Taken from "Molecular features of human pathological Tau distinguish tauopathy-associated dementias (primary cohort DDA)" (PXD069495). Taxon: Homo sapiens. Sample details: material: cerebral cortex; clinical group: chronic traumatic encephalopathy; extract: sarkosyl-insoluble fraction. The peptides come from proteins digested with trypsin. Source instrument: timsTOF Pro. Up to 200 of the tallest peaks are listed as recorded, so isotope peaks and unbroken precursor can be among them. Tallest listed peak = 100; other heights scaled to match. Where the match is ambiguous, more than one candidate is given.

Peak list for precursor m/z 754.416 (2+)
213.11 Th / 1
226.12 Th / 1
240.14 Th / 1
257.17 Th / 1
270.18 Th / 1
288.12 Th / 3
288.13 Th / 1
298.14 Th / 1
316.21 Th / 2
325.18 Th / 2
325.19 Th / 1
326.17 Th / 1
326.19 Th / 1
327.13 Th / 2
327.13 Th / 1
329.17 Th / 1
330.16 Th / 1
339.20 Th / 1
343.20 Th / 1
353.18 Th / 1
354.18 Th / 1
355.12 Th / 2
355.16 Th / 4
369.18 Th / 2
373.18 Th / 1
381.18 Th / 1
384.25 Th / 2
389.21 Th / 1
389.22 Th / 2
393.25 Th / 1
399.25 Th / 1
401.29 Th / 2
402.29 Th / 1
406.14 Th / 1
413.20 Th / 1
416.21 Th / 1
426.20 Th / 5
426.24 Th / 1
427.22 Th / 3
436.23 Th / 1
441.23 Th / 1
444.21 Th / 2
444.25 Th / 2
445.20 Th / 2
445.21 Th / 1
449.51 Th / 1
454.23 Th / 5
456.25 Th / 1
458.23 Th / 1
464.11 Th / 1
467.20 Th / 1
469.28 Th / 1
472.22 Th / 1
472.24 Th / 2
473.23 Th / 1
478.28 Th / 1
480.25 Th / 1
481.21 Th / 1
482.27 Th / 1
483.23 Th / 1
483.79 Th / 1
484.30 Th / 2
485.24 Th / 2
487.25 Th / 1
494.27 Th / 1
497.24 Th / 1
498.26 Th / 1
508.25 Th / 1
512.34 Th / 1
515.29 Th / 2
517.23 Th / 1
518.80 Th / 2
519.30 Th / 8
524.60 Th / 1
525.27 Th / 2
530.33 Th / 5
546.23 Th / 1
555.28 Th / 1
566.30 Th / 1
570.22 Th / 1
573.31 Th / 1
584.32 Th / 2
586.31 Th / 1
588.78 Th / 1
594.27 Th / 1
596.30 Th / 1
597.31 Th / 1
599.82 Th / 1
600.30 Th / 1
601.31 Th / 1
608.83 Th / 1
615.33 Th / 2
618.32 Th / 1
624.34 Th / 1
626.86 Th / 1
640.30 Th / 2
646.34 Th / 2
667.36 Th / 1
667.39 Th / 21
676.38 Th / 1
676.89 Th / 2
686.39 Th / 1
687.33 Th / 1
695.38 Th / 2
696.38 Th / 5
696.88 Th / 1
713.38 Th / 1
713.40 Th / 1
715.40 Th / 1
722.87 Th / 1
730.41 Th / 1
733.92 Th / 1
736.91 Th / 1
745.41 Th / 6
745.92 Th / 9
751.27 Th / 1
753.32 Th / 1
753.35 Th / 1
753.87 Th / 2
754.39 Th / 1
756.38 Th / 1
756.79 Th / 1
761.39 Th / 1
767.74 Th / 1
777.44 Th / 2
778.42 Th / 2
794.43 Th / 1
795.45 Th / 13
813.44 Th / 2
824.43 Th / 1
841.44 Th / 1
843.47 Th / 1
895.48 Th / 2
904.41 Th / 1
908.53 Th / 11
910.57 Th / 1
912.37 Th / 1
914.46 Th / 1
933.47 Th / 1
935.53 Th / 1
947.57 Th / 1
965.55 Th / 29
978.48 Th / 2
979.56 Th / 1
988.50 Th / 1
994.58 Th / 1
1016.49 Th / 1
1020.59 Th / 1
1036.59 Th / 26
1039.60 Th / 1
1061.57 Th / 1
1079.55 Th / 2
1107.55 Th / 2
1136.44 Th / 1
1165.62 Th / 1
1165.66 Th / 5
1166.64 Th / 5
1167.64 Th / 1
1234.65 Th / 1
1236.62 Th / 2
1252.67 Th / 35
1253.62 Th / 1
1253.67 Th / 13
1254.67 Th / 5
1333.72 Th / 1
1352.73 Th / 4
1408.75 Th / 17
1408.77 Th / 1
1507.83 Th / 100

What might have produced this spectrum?
VGVSEAGLQHEILR (secure, 99%)

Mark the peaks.
prec+ 1507.83, y11+ 1252.67, y8+ 965.55, y9+ 1036.59, y5+ 667.39, y13+ 1408.75, y6+ 795.45, y11+ iso1 1253.67, y7+ 908.53, prec-H2O++ 745.41, y13-NH3++ 696.38, y4+ 530.33, b5-H2O+ 454.23, y10+ 1165.66, y11+ iso2 1254.67, int. SEA 288.12, b8-H2O+ 695.38, b5+ 472.24, b10+ 978.48, y6-NH3+ 778.42, b4-H2O+ 325.18, y9++ 518.80, b6-H2O+ 525.27, y6-H2O+ 777.44, y3-NH3+ 384.25, y3+ 401.29, b11+ 1107.55, a11+ 1079.55, a5+ 444.25, b9-NH3+ 824.43, b9+ 841.44, b13++ 667.36, int. LQHE 508.25, int. GLQH 436.23, y13-NH3++ iso1 696.88, y12++ 676.38, y11-NH3++ 618.32, b4+ 343.20, b8+ 713.38, b4-H2O+ iso1 326.19, b7+ 600.30, b13+ 1333.72, y11-H2O+ 1234.65

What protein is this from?
E3 ubiquitin-protein ligase LRSAM1 (LRSAM1, Q6UWE0), residues 611 to 624.

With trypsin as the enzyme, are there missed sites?
Zero.